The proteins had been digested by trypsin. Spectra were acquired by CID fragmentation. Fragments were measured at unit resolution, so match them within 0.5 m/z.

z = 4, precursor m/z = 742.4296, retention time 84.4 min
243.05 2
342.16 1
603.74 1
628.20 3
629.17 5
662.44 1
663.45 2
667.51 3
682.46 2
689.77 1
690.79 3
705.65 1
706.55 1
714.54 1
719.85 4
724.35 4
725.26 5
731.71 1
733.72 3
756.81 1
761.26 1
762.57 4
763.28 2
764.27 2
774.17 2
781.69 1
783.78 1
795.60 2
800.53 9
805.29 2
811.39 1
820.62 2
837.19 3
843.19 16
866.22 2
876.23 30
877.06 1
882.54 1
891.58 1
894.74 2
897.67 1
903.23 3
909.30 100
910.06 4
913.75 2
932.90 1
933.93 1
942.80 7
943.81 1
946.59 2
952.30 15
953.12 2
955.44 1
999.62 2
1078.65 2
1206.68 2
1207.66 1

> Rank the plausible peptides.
{"IEVVQIESGKPFIFTAEVALKPPVGLGK": "99%"}

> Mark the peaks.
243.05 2 b2
342.16 1 unknown
603.74 1 unknown
628.20 3 unknown
629.17 5 unknown
662.44 1 unknown
663.45 2 unknown
667.51 3 y7
682.46 2 unknown
689.77 1 unknown
690.79 3 unknown
705.65 1 unknown
706.55 1 unknown
714.54 1 unknown
719.85 4 unknown
724.35 4 unknown
725.26 5 unknown
731.71 1 unknown
733.72 3 unknown
756.81 1 unknown
761.26 1 unknown
762.57 4 y22(3+)
763.28 2 unknown
764.27 2 unknown
774.17 2 unknown
781.69 1 unknown
783.78 1 unknown
795.60 2 unknown
800.53 9 y23(3+)
805.29 2 unknown
811.39 1 unknown
820.62 2 y16(2+)
837.19 3 unknown
843.19 16 y24(3+)
866.22 2 unknown
876.23 30 y25(3+)
877.06 1 unknown
882.54 1 unknown
891.58 1 unknown
894.74 2 unknown
897.67 1 unknown
903.23 3 unknown
909.30 100 y26(3+)
910.06 4 unknown
913.75 2 unknown
932.90 1 unknown
933.93 1 unknown
942.80 7 y18(2+)
943.81 1 unknown
946.59 2 unknown
952.30 15 y27(3+)
953.12 2 unknown
955.44 1 unknown
999.62 2 unknown
1078.65 2 unknown
1206.68 2 unknown
1207.66 1 unknown

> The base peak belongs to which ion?
You are looking at y26(3+) at m/z 909.30, which corresponds to the last 26 residues (VVQIESGKPFIFTAEVALKPPVGLGK), charge 3+.